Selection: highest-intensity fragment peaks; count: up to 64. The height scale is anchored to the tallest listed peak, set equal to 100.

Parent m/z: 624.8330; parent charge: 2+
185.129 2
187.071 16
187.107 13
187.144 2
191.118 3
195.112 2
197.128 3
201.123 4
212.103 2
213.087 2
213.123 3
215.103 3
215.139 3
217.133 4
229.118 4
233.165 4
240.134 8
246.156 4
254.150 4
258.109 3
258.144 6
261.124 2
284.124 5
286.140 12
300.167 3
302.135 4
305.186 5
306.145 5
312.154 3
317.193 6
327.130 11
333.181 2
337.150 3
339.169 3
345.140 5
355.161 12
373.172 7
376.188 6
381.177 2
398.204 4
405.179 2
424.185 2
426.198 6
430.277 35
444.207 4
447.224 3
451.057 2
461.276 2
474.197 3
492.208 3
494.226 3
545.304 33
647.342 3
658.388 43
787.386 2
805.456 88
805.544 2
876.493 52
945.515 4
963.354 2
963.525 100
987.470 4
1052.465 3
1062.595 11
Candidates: {"ADVSAFLDIAAR": "secure, 99%"}
Modified residues: none; Molecular formula: C55H89N15O18; Error: +0.4 ppm; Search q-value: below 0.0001; Protein match: Alcohol dehydrogenase, zinc-containing (CT1275, Q8KCY2); Residues: 292-303; Organism: Chlorobaculum tepidum; Order taken from the database: A1-D2, A11-R12
Assigned peaks:
185.13 int IA
187.07 b2
187.11 int VS
201.12 int LD-CO
215.10 int DV
229.12 int LD
246.16 y2
258.14 a3
284.12 int DVS-H2O
286.14 b3
300.17 y3-NH3
302.14 int DVS
306.15 int SAF
317.19 y3
355.16 b4-H2O
373.17 b4
376.19 int FLD
426.20 b5-H2O
430.28 y4
444.21 b5
447.22 int AFLD
545.30 y5
658.39 y6
805.46 y7
876.49 y8
945.52 y9-H2O
963.53 y9
1062.60 y10

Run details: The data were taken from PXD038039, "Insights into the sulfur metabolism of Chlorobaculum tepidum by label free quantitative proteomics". The material is from Chlorobaculum tepidum TLS. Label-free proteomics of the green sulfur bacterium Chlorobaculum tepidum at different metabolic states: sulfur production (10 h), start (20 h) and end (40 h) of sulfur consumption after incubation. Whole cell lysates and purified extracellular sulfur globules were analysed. Sample conditions: material: whole cell lysate; time: 40 hours post incubation. Digestion protease: trypsin. Dissociation method: HCD.